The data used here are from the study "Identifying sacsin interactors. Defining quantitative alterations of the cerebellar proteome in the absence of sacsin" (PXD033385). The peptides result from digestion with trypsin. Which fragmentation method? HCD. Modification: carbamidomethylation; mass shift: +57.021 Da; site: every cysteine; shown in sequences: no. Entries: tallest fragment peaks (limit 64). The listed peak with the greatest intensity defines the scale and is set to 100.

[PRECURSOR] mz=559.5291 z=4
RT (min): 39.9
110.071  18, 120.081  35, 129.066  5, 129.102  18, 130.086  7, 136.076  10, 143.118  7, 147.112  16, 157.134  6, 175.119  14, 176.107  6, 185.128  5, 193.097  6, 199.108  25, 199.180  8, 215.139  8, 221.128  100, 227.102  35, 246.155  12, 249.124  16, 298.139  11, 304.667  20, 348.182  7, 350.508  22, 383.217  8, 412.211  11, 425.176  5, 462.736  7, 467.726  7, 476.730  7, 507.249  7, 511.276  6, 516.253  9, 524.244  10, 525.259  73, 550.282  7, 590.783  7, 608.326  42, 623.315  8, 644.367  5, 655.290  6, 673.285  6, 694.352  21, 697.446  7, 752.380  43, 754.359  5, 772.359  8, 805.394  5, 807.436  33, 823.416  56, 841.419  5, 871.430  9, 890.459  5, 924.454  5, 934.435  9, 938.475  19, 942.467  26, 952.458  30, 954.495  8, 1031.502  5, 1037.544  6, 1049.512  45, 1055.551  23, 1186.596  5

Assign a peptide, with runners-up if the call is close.
TFTGEHVVALMPEAGSPQHAR [near certain]

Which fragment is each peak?
y1 = 175.119, y2 = 246.155, y3 = 383.217, y4 = 511.276, y5 = 608.326, y5++ = 304.667, y6++ = 348.182, y7 = 752.380, y8 = 823.416, y8++ = 412.211, y9 = 952.458, y9++ = 476.730, y10 = 1049.512, y10++ = 525.259, y10+++ = 350.508, y11++ = 590.783, b2 = 249.124, b6 = 673.285, b7 = 772.359, b8 = 871.430, b9 = 942.467, b10 = 1055.551, b11 = 1186.596, y9-H2O++ = 467.726, y10-H2O = 1031.502, y10-H2O++ = 516.253, b6-H2O = 655.290, b7-H2O = 754.359, b9-H2O = 924.454, b9-H2O++ = 462.736, b10-H2O = 1037.544, a2 = 221.128, int AG = 129.066, int AL-CO = 157.134, int AL = 185.128, int PE-CO = 199.108, int PE = 227.102, int PEA = 298.139, int TGEH = 425.176, imm. H = 110.071, imm. F = 120.081

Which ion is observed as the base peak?
Ion a2 is the peak at m/z 221.128: the first 2 residues (TF), charge 1+, minus CO.

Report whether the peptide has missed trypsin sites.
Count: 0.